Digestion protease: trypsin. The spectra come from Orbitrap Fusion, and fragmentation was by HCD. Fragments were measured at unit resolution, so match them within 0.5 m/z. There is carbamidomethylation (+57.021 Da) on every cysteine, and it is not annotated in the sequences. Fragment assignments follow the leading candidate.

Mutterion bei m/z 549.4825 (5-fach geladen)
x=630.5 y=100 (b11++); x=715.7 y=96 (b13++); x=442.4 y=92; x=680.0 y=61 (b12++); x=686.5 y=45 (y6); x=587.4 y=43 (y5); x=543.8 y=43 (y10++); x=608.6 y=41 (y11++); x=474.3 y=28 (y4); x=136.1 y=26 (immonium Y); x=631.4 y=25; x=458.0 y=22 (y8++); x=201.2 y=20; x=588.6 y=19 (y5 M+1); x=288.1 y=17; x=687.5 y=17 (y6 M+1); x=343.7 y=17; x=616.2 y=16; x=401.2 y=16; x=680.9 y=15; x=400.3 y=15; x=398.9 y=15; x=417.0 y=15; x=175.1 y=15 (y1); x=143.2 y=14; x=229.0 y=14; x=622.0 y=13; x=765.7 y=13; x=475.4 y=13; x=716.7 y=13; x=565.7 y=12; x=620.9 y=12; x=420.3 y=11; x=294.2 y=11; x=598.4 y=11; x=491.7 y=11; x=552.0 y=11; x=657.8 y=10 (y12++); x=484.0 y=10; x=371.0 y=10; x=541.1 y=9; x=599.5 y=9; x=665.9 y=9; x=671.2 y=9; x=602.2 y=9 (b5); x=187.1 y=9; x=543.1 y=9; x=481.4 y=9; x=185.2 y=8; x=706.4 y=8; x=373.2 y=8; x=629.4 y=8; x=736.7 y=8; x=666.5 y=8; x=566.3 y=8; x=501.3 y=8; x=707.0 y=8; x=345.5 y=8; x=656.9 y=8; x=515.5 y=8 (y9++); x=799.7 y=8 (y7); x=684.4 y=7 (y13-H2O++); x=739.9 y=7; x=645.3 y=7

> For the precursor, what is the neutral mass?
2742.376 Da, from (m/z − 1.00728) × 5.

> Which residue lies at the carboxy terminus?
Arginine, written R.

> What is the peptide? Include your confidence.
YDSVHGRFPAEVAVEGDDIVINGKR - near certain, 99%

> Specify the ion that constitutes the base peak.
m/z: 630.5 | Ion: b11++ | Description: the first 11 residues (YDSVHGRFPAE), charge 2+

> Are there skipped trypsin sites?
2 in total, after R7 and K24.

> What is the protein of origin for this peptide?
Glyceraldehyde-3-phosphate dehydrogenase (gapA, A0A1P8QU99), residues 49 to 73 (shared; other genes: 1).

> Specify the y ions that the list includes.
y1, y4, y5, y6, y7, y8, y9, y10, y11 and y12.